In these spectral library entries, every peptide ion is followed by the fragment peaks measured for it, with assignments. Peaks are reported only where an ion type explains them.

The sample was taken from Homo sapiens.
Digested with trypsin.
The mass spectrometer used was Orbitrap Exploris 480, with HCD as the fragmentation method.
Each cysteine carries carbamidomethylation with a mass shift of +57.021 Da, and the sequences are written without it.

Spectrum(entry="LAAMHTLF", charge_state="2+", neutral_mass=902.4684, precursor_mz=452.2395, mz=np.array([110.071,120.080,157.133,166.085,185.128,187.143,215.138,239.113,256.165,269.106,279.168,304.153,313.158,334.185,340.143,352.196,370.151,411.178,441.188,499.267,517.274,524.262,607.303,625.309,630.306,648.316,701.341,719.353,738.398,772.379,790.387]), intensity=np.array([22,36,100,35,57,3,5,15,7,8,4,3,7,3,28,6,6,17,28,15,24,3,25,38,7,9,16,46,5,23,46]), ion=["imm(H)","imm(F)","a2","y1","b2","int. TL-CO","int. TL","int. HT","b3","int. MH","y2","b6-H2O++","b6++","int. HTL-H2O","int. AMH","int. HTL","int. MHT","int. AAMH","int. AMHT","y4-H2O","y4","b5","b6-H2O","b6","y5-H2O","y5","y6-H2O","y6","b7","y7-H2O","y7"])
Assignment confidence: almost certain, 99%

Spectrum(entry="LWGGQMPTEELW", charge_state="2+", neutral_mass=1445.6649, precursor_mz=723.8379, mz=np.array([159.091,187.085,205.097,243.106,272.174,300.168,310.141,318.180,328.150,374.147,429.191,447.231,542.274,570.274,655.314,656.289,673.312,774.370,982.464,1000.454,1111.481,1112.486,1129.484]), intensity=np.array([35,6,100,9,9,18,8,34,9,8,17,7,29,35,29,11,52,30,9,16,8,9,37]), ion=["imm(W)","y1-H2O","y1","int. GGQ","a2","b2","int. PTE-H2O","y2","int. PTE","int. GGQM","int. WGGQ","y3","b5","int. PTEEL","b6-H2O","b6-NH3","b6","y6","b9-H2O","b9","b10-H2O","b10-NH3","b10"])
Assignment confidence: almost certain, 99%

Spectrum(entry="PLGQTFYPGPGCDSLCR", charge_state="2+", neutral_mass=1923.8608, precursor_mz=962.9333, mz=np.array([183.148,211.143,249.120,268.165,287.134,299.170,368.230,396.223,434.203,479.259,497.269,535.260,559.739,616.341,626.323,641.267,644.340,650.291,779.406,789.390,790.379,807.402,953.936,954.429,1021.417,1100.474,1101.448,1118.467,1281.525,1428.605,1529.641,1714.716]), intensity=np.array([8,5,2,4,2,1,2,14,1,6,3,8,5,4,7,3,8,2,7,7,8,11,3,5,8,2,3,100,21,13,10,4]), ion=["a2","b2","int. TF","b3","int. GQT","int. LGQ","a4","b4","int. GQTF","b5-H2O","b5","y4","y10++","a6","b6-H2O","y11++","b6","y5","a7","b7-H2O","b7-NH3","b7","precursor-H2O++","precursor-NH3++","y9","y10-H2O","y10-NH3","y10","y11","y12","y13","y15"])
Assignment confidence: almost certain, 99%

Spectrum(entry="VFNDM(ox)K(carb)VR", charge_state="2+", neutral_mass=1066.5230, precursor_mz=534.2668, mz=np.array([120.080,175.119,219.148,247.143,274.188,402.687,411.201,445.285,452.732,476.216,484.729,528.323,592.318,643.347,690.318,707.348,757.392,804.362,821.389,904.458,951.427,968.457]), intensity=np.array([100,33,100,24,10,6,12,11,5,13,13,11,14,14,11,29,47,42,97,9,6,19]), ion=["imm(F)","y1","a2","b2","y2","y6-NH3++","y6++","y3","y7-CH4SO++","b4","y7++","y4-CH4SO","y4","y5-CH4SO","y5-NH3","y5","y6-CH4SO","y6-NH3","y6","y7-CH4SO","y7-NH3","y7"])
Assignment confidence: highly likely, 90%

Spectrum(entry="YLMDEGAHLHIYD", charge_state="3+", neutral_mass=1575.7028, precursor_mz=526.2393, mz=np.array([110.071,136.075,219.080,247.075,249.159,277.155,297.108,547.248,584.267,585.265,650.780,797.393,925.454,1169.523]), intensity=np.array([8,100,3,8,41,10,15,5,6,8,12,4,7,8]), ion=["imm(H)","imm(Y)","int. MD-CO","int. MD","a2","b2","y2","y4","b10++","y10++","y11++","y6","y8","y10"])
Assignment confidence: almost certain, 99%